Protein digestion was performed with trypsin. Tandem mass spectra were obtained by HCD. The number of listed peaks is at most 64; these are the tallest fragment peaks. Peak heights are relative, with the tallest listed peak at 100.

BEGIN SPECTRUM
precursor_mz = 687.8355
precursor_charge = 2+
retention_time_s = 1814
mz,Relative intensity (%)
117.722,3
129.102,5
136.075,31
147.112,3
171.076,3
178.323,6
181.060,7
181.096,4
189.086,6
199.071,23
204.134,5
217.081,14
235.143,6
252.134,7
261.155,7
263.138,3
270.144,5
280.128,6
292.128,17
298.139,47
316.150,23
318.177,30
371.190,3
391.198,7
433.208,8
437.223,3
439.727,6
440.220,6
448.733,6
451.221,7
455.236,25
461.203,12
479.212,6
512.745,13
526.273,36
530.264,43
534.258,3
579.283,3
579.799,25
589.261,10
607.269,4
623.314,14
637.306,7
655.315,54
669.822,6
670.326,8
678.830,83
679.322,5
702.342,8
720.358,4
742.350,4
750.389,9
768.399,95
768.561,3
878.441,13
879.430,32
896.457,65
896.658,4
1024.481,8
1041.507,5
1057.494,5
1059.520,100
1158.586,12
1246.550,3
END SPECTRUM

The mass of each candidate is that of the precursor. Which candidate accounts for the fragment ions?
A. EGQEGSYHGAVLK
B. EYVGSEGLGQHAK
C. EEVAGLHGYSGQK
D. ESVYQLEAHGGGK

The answer is D.

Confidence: 99%
Annotation:
- y1, 147.112
- y2, 204.134
- y3, 261.155
- y4, 318.177
- y5, 455.236
- y6, 526.273
- y7, 655.315
- y8, 768.399
- y9, 896.457
- y9++, 448.733
- y10, 1059.520
- y10++, 530.264
- y11, 1158.586
- y11++, 579.799
- y12++, 623.314
- b2, 217.081
- b3, 316.150
- b4, 479.212
- b5, 607.269
- b6, 720.358
- b9, 1057.494
- y1-H2O, 129.102
- y7-H2O, 637.306
- y8-H2O, 750.389
- y9-H2O, 878.441
- y9-NH3, 879.430
- y9-H2O++, 439.727
- y9-NH3++, 440.220
- y10-H2O, 1041.507
- b2-H2O, 199.071
- b3-H2O, 298.139
- b4-H2O, 461.203
- b5-H2O, 589.261
- b6-H2O, 702.342
- a2, 189.086
- a4, 451.221
- precursor-H2O++, 678.830
- precursor-NH3++, 679.322
- int(VY-CO), 235.143
- int(VY), 263.138
- int(YQ), 292.128
- int(QLE), 371.190
- int(VYQ), 391.198
- int(YQLE), 534.258
- Imm-Y, 136.075